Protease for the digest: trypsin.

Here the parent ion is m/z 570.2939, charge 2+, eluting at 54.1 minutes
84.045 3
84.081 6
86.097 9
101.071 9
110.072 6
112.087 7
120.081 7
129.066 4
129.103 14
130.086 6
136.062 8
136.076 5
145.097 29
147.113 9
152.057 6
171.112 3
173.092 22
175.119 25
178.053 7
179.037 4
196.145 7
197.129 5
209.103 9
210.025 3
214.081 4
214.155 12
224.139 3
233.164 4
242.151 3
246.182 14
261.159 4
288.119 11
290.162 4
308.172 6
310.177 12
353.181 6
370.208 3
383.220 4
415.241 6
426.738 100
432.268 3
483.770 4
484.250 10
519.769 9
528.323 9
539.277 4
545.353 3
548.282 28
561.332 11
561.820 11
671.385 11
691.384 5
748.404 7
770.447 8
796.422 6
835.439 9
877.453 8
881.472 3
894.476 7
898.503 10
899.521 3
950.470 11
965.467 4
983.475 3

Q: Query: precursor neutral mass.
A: Applying (m/z − 1.00728) × 2 yields 1138.573 Da.

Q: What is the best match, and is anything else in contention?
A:
1. TADSGYLTRR	0.99

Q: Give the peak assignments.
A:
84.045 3 unassigned
84.081 6 unassigned
86.097 9 imm L/I
101.071 9 unassigned
110.072 6 unassigned
112.087 7 imm R-NH3
120.081 7 unassigned
129.066 4 unassigned
129.103 14 unassigned
130.086 6 unassigned
136.062 8 unassigned
136.076 5 imm Y
145.097 29 a2
147.113 9 unassigned
152.057 6 unassigned
171.112 3 unassigned
173.092 22 b2
175.119 25 y1
178.053 7 unassigned
179.037 4 unassigned
196.145 7 unassigned
197.129 5 unassigned
209.103 9 unassigned
210.025 3 unassigned
214.081 4 unassigned
214.155 12 unassigned
224.139 3 unassigned
233.164 4 unassigned
242.151 3 unassigned
246.182 14 unassigned
261.159 4 unassigned
288.119 11 b3
290.162 4 unassigned
308.172 6 unassigned
310.177 12 unassigned
353.181 6 unassigned
370.208 3 unassigned
383.220 4 y6(2+)
415.241 6 y3-NH3
426.738 100 y7(2+)
432.268 3 y3
483.770 4 unassigned
484.250 10 y8(2+)
519.769 9 y9(2+)
528.323 9 y4-NH3
539.277 4 unassigned
545.353 3 y4
548.282 28 unassigned
561.332 11 unassigned
561.820 11 unassigned
671.385 11 unassigned
691.384 5 y5-NH3
748.404 7 y6-NH3
770.447 8 unassigned
796.422 6 unassigned
835.439 9 y7-NH3
877.453 8 unassigned
881.472 3 unassigned
894.476 7 unassigned
898.503 10 unassigned
899.521 3 unassigned
950.470 11 y8-NH3
965.467 4 b9
983.475 3 unassigned
Probable co-eluting peptide: QIQVGRPDVK, 2+, precursor 570.33. Ions: 147.113 (y1), 242.151 (b2), 246.182 (y2), 370.208 (b3), 671.385 (y6), 770.447 (y7), 894.476 (b8)